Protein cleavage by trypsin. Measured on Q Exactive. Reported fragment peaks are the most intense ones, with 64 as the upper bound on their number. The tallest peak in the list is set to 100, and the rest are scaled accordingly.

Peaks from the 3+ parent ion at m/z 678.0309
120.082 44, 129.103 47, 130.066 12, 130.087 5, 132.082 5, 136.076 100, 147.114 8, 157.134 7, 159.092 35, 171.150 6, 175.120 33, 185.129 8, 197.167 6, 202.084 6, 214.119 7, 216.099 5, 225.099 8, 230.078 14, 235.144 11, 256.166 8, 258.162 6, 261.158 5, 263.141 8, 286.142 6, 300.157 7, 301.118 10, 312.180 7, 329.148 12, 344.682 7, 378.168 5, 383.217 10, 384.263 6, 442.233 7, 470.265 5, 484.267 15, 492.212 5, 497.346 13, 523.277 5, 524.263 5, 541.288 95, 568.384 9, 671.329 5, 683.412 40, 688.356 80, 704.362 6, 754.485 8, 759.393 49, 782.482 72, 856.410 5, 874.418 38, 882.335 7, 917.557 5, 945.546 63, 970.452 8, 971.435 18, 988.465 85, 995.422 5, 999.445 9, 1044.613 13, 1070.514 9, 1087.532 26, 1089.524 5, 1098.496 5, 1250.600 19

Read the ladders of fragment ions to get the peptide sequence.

The precursor, m/z 678.0309 with charge state 3+, has neutral mass 2031.071 Da.

y series, reading in from the C-terminus, initial value water plus a proton (19.018):
y1 175.120: +156.102 = R
y2 312.180: +137.060 = H
y3 383.217: +71.037 = A
y4 484.267: +101.050 = T
y5 541.288: +57.021 = G
y6 688.356: +147.068 = F
y7 759.393: +71.037 = A
y8 874.418: +115.025 = D
y9 988.465: +114.047 = N
y10 1087.532: +99.067 = V
y11 1250.600: +163.068 = Y
From the final y ion to the full peptide (MH+): 781.48 = an unresolved gap

From the N-terminus, the b series, with one proton (1.007) as its origin:
b? 384.263: +383.256 = an unresolved gap
b? 497.346: +113.083 = L/I
b? 568.384: +71.038 = A
b? 683.412: +115.028 = D
b? 782.482: +99.070 = V
b? 945.546: +163.064 = Y
b? 1044.613: +99.067 = V

Putting the steps together: [383.256]LADVYVNDAFGTAHR. This is not a full sequence. Leu and Ile weigh the same, so both are written L.

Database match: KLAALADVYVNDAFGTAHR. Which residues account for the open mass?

- KLAA: calculated 383.253, observed 383.256
Whole peptide: calculated 2031.054 Da, measured 2031.071.

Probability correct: 0.99
Peak identities:
175.120	y1
312.180	y2
383.217	y3
484.267	y4
541.288	y5
688.356	y6
344.682	y6^2
759.393	y7
874.418	y8
988.465	y9
1087.532	y10
1250.600	y11
384.263	b4
497.346	b5
568.384	b6
683.412	b7
782.482	b8
945.546	b9
1044.613	b10
523.277	y5-H2O
524.263	y5-NH3
671.329	y6-NH3
856.410	y8-H2O
970.452	y9-H2O
971.435	y9-NH3
1070.514	y10-NH3
754.485	a8
917.557	a9
157.134	internal-LA-CO
185.129	internal-LA
202.084	internal-ND-CO
214.119	internal-VN
230.078	internal-ND
235.144	internal-VY-CO
256.166	internal-LAA
263.141	internal-VY
286.142	internal-ADV
300.157	internal-LAD
301.118	internal-NDA
329.148	internal-VND
378.168	internal-DVY
492.212	internal-YVND
120.082	immonium F
136.076	immonium Y